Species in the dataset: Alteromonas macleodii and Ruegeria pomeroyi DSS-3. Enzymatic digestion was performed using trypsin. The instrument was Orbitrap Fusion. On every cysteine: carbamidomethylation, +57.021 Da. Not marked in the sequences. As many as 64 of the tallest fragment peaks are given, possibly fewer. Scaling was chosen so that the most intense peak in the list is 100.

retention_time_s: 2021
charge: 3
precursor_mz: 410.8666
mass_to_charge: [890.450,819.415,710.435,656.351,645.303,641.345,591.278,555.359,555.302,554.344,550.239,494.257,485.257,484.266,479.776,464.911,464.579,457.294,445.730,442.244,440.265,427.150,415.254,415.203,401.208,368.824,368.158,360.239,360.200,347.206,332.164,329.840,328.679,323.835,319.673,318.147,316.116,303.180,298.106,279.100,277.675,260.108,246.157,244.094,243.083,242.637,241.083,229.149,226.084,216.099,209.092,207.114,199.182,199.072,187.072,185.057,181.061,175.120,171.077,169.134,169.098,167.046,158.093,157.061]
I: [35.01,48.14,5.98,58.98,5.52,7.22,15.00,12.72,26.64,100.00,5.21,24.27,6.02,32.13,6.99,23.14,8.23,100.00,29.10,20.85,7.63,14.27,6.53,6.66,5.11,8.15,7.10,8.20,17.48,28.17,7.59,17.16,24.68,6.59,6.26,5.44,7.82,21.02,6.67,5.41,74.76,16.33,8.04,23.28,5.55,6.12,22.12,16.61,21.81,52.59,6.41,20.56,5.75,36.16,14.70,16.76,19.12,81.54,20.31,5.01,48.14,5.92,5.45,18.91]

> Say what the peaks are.
175.12 [y1 +R]; 246.16 [y2 +A]; 347.21 [y3 +T]; 484.27 [y4 +H]; 242.64 [y4++]; 555.30 [y5 +A]; 656.35 [y6 +T]; 328.68 [y6++]; 819.42 [y7 +Y]; 890.45 [y8 +A]; 445.73 [y8++]; 494.26 [y9++ +P]; 329.84 [y9+++]; 244.09 [b2 +NE]; 158.09 [y1-NH3]; 319.67 [y6-H2O++]; 401.21 [y7-H2O++]; 485.26 [y9-H2O++]; 226.08 [b2-H2O]; 216.10 [a2]; 332.16 [internal PAY]

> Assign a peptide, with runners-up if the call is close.
  NEPAYTAHTAR - 99%
Likely co-fragmented peptide: MQEEGVPPGKR (3+, m/z 409.88): 260.11 [b2]; 360.24 [y3]; 457.29 [y4]; 554.34 [y5]; 710.44 [y7]